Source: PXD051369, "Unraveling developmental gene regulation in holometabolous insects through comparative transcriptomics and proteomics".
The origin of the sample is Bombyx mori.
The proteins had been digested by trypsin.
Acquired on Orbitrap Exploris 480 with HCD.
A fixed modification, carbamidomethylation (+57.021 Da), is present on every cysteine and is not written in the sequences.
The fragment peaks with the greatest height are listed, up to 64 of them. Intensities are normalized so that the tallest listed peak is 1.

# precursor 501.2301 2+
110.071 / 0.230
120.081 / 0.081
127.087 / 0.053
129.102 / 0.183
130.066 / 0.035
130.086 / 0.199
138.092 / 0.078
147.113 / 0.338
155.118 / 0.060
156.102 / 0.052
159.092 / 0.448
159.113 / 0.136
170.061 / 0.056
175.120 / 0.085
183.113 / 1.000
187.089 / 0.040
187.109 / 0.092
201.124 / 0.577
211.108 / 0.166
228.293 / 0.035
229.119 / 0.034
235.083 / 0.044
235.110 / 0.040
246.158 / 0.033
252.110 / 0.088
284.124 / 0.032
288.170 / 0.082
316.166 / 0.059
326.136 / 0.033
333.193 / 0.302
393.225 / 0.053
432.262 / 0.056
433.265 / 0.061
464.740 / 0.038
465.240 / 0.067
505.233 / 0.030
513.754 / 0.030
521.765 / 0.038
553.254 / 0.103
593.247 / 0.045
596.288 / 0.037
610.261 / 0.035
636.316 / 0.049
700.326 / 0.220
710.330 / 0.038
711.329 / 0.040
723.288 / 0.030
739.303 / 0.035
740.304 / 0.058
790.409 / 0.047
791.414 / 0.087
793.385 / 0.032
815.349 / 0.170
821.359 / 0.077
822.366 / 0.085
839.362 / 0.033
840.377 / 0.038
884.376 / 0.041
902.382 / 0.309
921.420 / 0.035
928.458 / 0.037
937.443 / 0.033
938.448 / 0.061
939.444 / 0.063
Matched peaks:
175.120	y1 +R
246.158	y2 +A
393.225	y3 +F
553.254	y4 +C
700.326	y5 +F
815.349	y6 +D
902.382	y7 +S
187.109	b2 +VS
884.376	y7-18
284.124	b3-18
159.113	a2
120.081	Imm-F
Putative peptide: VSDFCFAR
P(correct): 0.99
Next best: nothing close
PTMs: only the fixed ones
Formula: C44H64N12O13S
Monoisotopic mass: 1000.4437 Da
Cleavages seen: 7 of 7
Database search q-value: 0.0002
Protein's organism: Bombyx mori
Order not shown by the fragments: none